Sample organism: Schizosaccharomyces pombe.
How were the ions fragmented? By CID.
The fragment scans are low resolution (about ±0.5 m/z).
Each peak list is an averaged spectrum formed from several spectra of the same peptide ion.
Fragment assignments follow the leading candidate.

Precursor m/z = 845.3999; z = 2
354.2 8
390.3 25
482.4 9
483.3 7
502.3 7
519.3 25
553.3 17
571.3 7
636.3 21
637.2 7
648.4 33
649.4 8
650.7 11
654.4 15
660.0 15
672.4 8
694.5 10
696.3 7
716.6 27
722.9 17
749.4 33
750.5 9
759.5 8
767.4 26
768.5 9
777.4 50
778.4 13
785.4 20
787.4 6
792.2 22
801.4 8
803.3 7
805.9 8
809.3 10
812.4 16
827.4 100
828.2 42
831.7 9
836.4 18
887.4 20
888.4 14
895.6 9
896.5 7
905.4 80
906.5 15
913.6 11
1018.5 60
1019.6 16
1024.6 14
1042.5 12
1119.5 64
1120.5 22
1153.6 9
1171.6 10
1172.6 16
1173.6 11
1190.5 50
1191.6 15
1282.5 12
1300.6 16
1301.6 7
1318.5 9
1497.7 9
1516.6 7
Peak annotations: b3-H2O at 354.2 | y3 at 390.3 | y4-NH3 at 502.3 | y4 at 519.3 | b5-H2O at 553.3 | b5 at 571.3 | y5 at 648.4 | y5 M+1 at 649.4 | b6-H2O at 654.4 | y11++ at 660.0 | b6 at 672.4 | y12++ at 716.6 | b7-H2O at 767.4 | b7-H2O M+1 at 768.5 | y6 at 777.4 | y6 M+1 at 778.4 | b7 at 785.4 | prec-H2O++ at 836.4 | y7-H2O at 887.4 | y7 at 905.4 | y7 M+1 at 906.5 | b8 at 913.6 | y8 at 1018.5 | y8 M+1 at 1019.6 | b9-H2O at 1024.6 | b9 at 1042.5 | y9 at 1119.5 | y9 M+1 at 1120.5 | b10-H2O at 1153.6 | b10 at 1171.6 | y10-H2O at 1172.6 | y10 at 1190.5 | y10 M+1 at 1191.6 | b11-H2O at 1282.5 | b11 at 1300.6 | y11 at 1318.5 | b13-H2O at 1497.7
Interpretation: EELQATLQEEESQR
Probability: 99%
Intensity explained: 65% | Cleavages seen: 10 of 13 | From protein: Uncharacterized protein C4C5.03 (SPAC4C5.03, O14166) | Species: Schizosaccharomyces pombe